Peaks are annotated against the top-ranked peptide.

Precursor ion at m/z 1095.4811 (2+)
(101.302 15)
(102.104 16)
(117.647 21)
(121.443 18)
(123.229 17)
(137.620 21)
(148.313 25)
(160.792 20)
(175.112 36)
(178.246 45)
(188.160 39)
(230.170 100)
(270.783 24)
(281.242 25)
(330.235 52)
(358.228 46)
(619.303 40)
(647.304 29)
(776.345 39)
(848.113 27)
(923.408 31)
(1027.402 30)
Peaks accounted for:
| m/z | ion |
|---|---|
| 358.23 | b1+ |
| 647.30 | b3+ |
| 776.35 | b4+ |
| 923.41 | b5+ |
| 330.24 | a1+ |
| 619.30 | a3+ |
| 230.17 | intact tag |
Match: [TMT6plex]-QC[Carbamidomethyl]EEFIYGGC[Carbamidomethyl]EGNQNR (90%)
Modifications: a TMT 6/10/11-plex tag on the N-terminus, carbamidomethylation on C2 and carbamidomethylation on C10
Error: +0.3 ppm
Bonds covered: 4 of 15
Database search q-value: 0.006
Protein match: Tissue factor pathway inhibitor (TFPI, P10646)
Protein positions: 78-93
Organism: Homo sapiens
Measured neutral mass: 2188.948 Da

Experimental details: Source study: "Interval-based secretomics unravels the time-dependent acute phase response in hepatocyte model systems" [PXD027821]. The sample was obtained from Homo sapiens. Experimental condition: material: secretome (cell culture supernatant). The digestion used trypsin. For these measurements the instrument was Q Exactive.